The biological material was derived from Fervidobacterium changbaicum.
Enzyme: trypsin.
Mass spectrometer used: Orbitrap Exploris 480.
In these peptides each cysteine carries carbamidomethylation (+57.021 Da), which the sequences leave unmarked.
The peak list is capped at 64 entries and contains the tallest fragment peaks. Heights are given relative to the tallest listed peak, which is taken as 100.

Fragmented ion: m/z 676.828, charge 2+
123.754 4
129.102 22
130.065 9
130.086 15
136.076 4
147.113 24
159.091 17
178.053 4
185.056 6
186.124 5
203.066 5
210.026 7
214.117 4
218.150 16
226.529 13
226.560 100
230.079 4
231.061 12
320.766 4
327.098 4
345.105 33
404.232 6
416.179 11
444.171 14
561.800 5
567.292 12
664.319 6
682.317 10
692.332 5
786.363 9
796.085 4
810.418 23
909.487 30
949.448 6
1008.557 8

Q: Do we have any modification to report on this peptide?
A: Modifications to report: none.

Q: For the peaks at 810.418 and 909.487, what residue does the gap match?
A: A difference of 99.069 is observed; it matches valine (V), residue mass 99.068.

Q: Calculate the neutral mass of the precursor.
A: The neutral mass is 1351.641 Da, from (m/z − 1.00728) × 2.

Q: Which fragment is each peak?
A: y1 = 147.113, y2 = 218.150, y3 = 404.232, y4 = 567.292, y5 = 682.317, y6 = 810.418, y7 = 909.487, y8 = 1008.557, y9++ = 561.800, b2 = 231.061, b3 = 345.105, b4 = 444.171, b7 = 786.363, y1-H2O = 129.102, y1-NH3 = 130.086, y5-H2O = 664.319, b3-H2O = 327.098, a2 = 203.066, a4 = 416.179, internal NV-CO = 186.124, internal NV = 214.117, internal DN = 230.079, immonium Y = 136.076, immonium W = 159.091

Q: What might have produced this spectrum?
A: DDNVVKDYWAK
Match probability: 0.99

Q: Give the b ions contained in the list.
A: b2, b3, b4 and b7.

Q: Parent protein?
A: Peptide ABC transporter substrate-binding protein (CBS1_06675, A0ABX5QSF3), residues 523 to 533.